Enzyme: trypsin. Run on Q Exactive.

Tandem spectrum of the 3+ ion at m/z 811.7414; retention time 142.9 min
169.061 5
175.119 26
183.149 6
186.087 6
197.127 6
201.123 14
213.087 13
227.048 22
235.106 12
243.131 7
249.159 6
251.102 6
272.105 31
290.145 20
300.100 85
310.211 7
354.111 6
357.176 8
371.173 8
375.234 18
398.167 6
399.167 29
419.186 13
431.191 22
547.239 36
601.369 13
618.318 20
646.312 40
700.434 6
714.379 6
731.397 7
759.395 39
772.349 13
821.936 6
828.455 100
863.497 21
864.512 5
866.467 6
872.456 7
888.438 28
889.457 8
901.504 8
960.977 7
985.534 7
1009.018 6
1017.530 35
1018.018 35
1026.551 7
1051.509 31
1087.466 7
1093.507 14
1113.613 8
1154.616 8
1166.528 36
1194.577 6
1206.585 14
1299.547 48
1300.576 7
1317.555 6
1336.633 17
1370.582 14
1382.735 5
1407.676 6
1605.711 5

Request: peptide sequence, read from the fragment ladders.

A neutral mass of 2432.202 Da follows from the precursor at m/z 811.7414 with charge 3+.

The y series goes from the C-terminus, and its starting value is water plus a proton (19.018):
y1 175.119: +156.101 = R
y2 290.145: +115.026 = D
y3 419.186: +129.041 = E
y4 547.239: +128.053 = Q
y5 646.312: +99.073 = V
y6 759.395: +113.083 = L/I
y7 888.438: +129.043 = E
y8 1051.509: +163.071 = Y
y9 1166.528: +115.019 = D
y11 1336.633: +170.105 = a gap, perhaps A + V, or G + L/I
y12 1407.676: +71.043 = A
Difference between MH+ and the last y ion: 1025.53 = a gap that this step does not resolve

b series, read from the N-terminus, beginning at a proton (1.007):
b? 700.434: +699.427 = a gap that this step does not resolve
b? 863.497: +163.063 = Y
b? 1026.551: +163.054 = Y
b? 1154.616: +128.065 = a gap, perhaps Q, or A + G
b? 1382.735: +228.119 = a gap, perhaps D + L/I, or E + V

Between the cleavages of b 1154.616 and y 1336.633, by the precursor mass: 57.03 = G
Between the cleavages of b 1154.616 and y 1166.528, by the precursor mass: 113.07 = L/I

Combined: <699.427>YYAGLDYELVQEDR. These steps give only the mass of each gap. L is written for L/I.

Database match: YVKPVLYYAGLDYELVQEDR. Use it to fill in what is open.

699.427 = YVKPVL (calculated 699.432)
Its calculated mass is 2432.226 Da, and the precursor gives 2432.202.

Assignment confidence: 90%
Peak assignments: y5 = 646.312 | y6 = 759.395 | y9 = 1166.528 | y4 = 547.239 | y8 = 1051.509 | y7 = 888.438 | y1 = 175.119 | b7 = 863.497 | y2 = 290.145 | y11 = 1336.633 | y3 = 419.186 | b10 = 1154.616 | int. VQE = 357.176 | int. PVL = 310.211 | b8 = 1026.551 | b6 = 700.434 | y12 = 1407.676 | int. YYA = 398.167 | b12 = 1382.735